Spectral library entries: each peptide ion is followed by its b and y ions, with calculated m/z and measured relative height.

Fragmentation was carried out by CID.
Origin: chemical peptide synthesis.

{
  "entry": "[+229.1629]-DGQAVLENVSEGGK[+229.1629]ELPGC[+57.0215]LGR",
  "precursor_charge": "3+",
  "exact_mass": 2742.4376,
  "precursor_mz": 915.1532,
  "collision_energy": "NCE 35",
  "peak_list": [[345.197, 301, "b1"], [402.219, 95, "b2"], [505.255, 79, "y4"], [530.277, 270, "b3"], [562.277, 63, "y5"], [601.314, 333, "b4"], [629.861, 143, "y9++"], [658.371, 95, "y10++"], [659.329, 968, "y6"], [700.383, 571, "b5"], [751.403, 111, "y12++"], [772.413, 555, "y7"], [794.919, 270, "y13++"], [813.467, 412, "b6"], [844.454, 301, "y14++"], [901.456, 381, "y8"], [922.002, 79, "b14++"], [942.509, 444, "b7"], [965.996, 285, "y16++"], [986.523, 983, "b15++"], [1022.538, 349, "y17++"], [1043.065, 999, "b16++"], [1056.552, 222, "b8"], [1072.073, 317, "y18++"], [1091.591, 32, "b17++"], [1107.591, 381, "y19++"], [1120.102, 63, "b18++"], [1155.621, 222, "b9"], [1171.620, 32, "y20++"], [1200.117, 856, "b19++"], [1242.653, 111, "b10"], [1256.660, 174, "b20++"], [1258.714, 159, "y9"], [1285.170, 634, "b21++"], [1315.735, 63, "y10"], [1371.695, 238, "b11"], [1372.757, 238, "y11"], [1428.717, 32, "b12"], [1485.738, 79, "b13"], [1501.799, 48, "y12"], [1588.831, 127, "y13"], [1801.943, 63, "y15"], [1930.985, 48, "y16"]]
}

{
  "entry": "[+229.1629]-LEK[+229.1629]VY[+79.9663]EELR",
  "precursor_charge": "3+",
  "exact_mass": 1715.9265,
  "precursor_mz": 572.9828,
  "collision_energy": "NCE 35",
  "peak_list": [[175.119, 30, "y1"], [288.203, 240, "y2"], [343.254, 20, "b1"], [415.281, 40, "b3++"], [417.246, 30, "y3"], [464.815, 60, "b4++"], [472.297, 30, "b2"], [546.288, 999, "y4"], [586.330, 20, "b5++"], [623.326, 40, "y7++"], [650.851, 150, "b6++"], [687.847, 20, "y8++"], [715.373, 410, "b7++"], [771.915, 190, "b8++"], [789.318, 10, "y5"]]
}

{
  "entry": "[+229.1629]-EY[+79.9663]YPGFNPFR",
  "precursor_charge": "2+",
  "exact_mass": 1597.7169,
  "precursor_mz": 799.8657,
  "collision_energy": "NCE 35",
  "peak_list": [[322.187, 20, "y2"], [340.679, 10, "y5++"], [359.213, 200, "b1"], [417.716, 20, "y7++"], [419.240, 519, "y3"], [499.248, 20, "y8++"], [533.283, 340, "y4"], [602.242, 160, "b2"], [680.352, 250, "y5"], [737.373, 470, "y6"], [765.306, 609, "b3"], [834.426, 679, "y7"], [862.359, 50, "b4"], [919.380, 340, "b5"], [997.489, 200, "y8"], [1066.448, 400, "b6"], [1180.491, 999, "b7"], [1240.519, 190, "y9"], [1424.613, 190, "b9"]]
}

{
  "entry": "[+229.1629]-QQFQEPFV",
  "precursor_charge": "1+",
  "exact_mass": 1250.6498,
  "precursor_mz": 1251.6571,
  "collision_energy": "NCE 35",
  "peak_list": [[358.229, 20, "b1"], [486.287, 70, "b2"], [633.356, 110, "b3"], [761.414, 280, "b4"], [890.457, 999, "b5"], [987.510, 40, "b6"], [1134.578, 170, "b7"]]
}

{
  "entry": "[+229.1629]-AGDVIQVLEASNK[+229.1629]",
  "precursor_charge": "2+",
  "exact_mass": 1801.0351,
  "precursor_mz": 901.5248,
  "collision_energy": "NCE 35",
  "peak_list": [[301.207, 60, "b1"], [358.229, 50, "b2"], [376.276, 260, "y1"], [473.256, 999, "b3"], [490.319, 100, "y2"], [559.324, 10, "y8++"], [572.324, 360, "b4"], [577.351, 240, "y3"], [648.388, 529, "y4"], [685.408, 380, "b5"], [751.425, 10, "y12++"], [777.430, 340, "y5"], [813.467, 549, "b6"], [890.514, 340, "y6"], [912.535, 320, "b7"], [989.583, 320, "y7"], [1025.619, 290, "b8"], [1117.641, 360, "y8"], [1154.662, 420, "b9"], [1225.699, 190, "b10"], [1230.725, 310, "y9"], [1312.731, 90, "b11"], [1329.794, 749, "y10"], [1426.774, 100, "b12"], [1444.821, 80, "y11"], [1501.842, 130, "y12"]]
}

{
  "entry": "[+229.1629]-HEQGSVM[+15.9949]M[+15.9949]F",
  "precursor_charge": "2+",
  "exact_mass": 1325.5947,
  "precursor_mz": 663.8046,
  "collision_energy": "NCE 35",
  "peak_list": [[313.122, 326, "y2"], [341.180, 158, "b4++"], [367.229, 126, "b1"], [384.696, 32, "b5++"], [434.230, 105, "b6++"], [460.157, 558, "y3"], [496.272, 252, "b2"], [507.747, 683, "b7++"], [559.225, 137, "y4"], [581.265, 999, "b8++"], [624.330, 431, "b3"], [646.258, 820, "y5"], [681.352, 126, "b4"], [703.279, 95, "y6"], [768.384, 242, "b5"], [831.338, 95, "y7"], [867.452, 873, "b6"], [960.380, 53, "y8"], [1014.488, 589, "b7"]]
}

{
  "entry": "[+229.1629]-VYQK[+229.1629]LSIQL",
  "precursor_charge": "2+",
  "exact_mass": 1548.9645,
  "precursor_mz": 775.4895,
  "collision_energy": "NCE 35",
  "peak_list": [[329.239, 70, "b1"], [489.313, 120, "b4++"], [492.302, 40, "b2"], [545.855, 180, "b5++"], [589.371, 340, "b6++"], [620.361, 40, "b3"], [645.913, 519, "b7++"], [709.942, 999, "b8++"], [930.619, 50, "y6"], [977.618, 30, "b4"], [1058.677, 40, "y7"], [1090.703, 40, "b5"], [1177.734, 40, "b6"], [1221.740, 130, "y8"], [1290.819, 40, "b7"]]
}

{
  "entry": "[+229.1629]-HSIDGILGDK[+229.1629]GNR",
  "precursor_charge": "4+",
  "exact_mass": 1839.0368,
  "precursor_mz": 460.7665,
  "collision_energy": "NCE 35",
  "peak_list": [[175.119, 30, "y1"], [184.118, 10, "b1++"], [227.634, 40, "b2++"], [284.176, 160, "b3++"], [330.196, 170, "y7+++"], [341.690, 230, "b4++"], [346.183, 20, "y3"], [352.224, 220, "y4++"], [367.229, 70, "b1"], [367.891, 40, "y8+++"], [370.200, 190, "b5++"], [409.738, 120, "y5++"], [425.240, 40, "y10+++"], [426.742, 320, "b6++"], [438.248, 859, "y6++"], [454.261, 190, "b2"], [483.285, 150, "b7++"], [491.946, 60, "y12+++"], [494.790, 999, "y7++"], [498.961, 20, "b10+++"], [511.795, 20, "b8++"], [517.968, 20, "b11+++"], [551.333, 70, "y8++"], [555.982, 20, "b12+++"], [567.345, 70, "b3"], [569.309, 80, "b9++"], [579.843, 380, "y9++"], [637.357, 889, "y10++"], [682.372, 20, "b4"], [693.899, 10, "y11++"], [739.394, 90, "b5"], [747.938, 10, "b10++"], [852.478, 60, "b6"]]
}

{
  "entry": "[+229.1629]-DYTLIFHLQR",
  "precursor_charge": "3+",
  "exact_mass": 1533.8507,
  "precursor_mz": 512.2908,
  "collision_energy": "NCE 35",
  "peak_list": [[175.119, 60, "y1"], [277.164, 410, "y4++"], [303.178, 140, "y2"], [345.197, 50, "b1"], [350.698, 500, "y5++"], [407.240, 120, "y6++"], [416.262, 649, "y3"], [463.782, 60, "y7++"], [553.320, 889, "y4"], [560.305, 320, "b7++"], [595.838, 20, "y9++"], [609.308, 300, "b3"], [616.847, 120, "b8++"], [680.877, 140, "b9++"], [700.389, 969, "y5"], [722.392, 999, "b4"], [813.473, 140, "y6"], [835.476, 579, "b5"], [926.557, 10, "y7"], [982.545, 230, "b6"]]
}

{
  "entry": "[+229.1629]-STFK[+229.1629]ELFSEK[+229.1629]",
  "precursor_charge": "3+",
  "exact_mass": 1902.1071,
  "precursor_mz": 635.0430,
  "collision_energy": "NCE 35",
  "peak_list": [[317.202, 70, "b1"], [376.276, 300, "y1"], [418.250, 40, "b2"], [461.792, 150, "b4++"], [505.318, 160, "y2"], [526.313, 999, "b5++"], [565.318, 70, "b3"], [582.855, 460, "b6++"], [592.350, 420, "y3"], [656.389, 420, "b7++"], [669.905, 110, "y7++"], [699.905, 190, "b8++"], [739.419, 420, "y4"], [743.440, 140, "y8++"], [764.427, 310, "b9++"], [793.963, 260, "y9++"], [852.503, 260, "y5"], [922.576, 10, "b4"], [981.545, 70, "y6"], [1051.619, 20, "b5"], [1164.703, 10, "b6"], [1311.771, 10, "b7"]]
}

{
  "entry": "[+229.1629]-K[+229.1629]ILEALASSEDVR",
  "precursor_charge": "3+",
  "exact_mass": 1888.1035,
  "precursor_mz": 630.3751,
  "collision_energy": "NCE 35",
  "peak_list": [[274.187, 210, "y2"], [294.218, 10, "b1++"], [350.760, 20, "b2++"], [407.302, 20, "b3++"], [471.823, 60, "b4++"], [507.342, 110, "b5++"], [563.884, 80, "b6++"], [599.402, 80, "b7++"], [642.918, 60, "b8++"], [686.434, 10, "b9++"], [692.321, 30, "y6"], [750.956, 20, "b10++"], [763.358, 40, "y7"], [808.469, 999, "b11++"], [858.003, 10, "b12++"], [876.442, 10, "y8"], [942.639, 10, "b4"], [947.479, 20, "y9"], [1013.676, 10, "b5"]]
}

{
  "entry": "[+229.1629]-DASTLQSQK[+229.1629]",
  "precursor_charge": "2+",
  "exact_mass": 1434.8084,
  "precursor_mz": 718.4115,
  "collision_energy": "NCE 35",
  "peak_list": [[345.197, 539, "b1"], [360.216, 60, "y4++"], [376.276, 619, "y1"], [416.234, 420, "b2"], [503.266, 300, "b3"], [504.334, 390, "y2"], [546.317, 110, "y8++"], [591.366, 999, "y3"], [604.314, 569, "b4"], [832.509, 599, "y5"], [845.457, 789, "b6"], [932.489, 220, "b7"], [933.557, 390, "y6"], [1020.589, 460, "y7"], [1060.547, 290, "b8"], [1091.626, 699, "y8"]]
}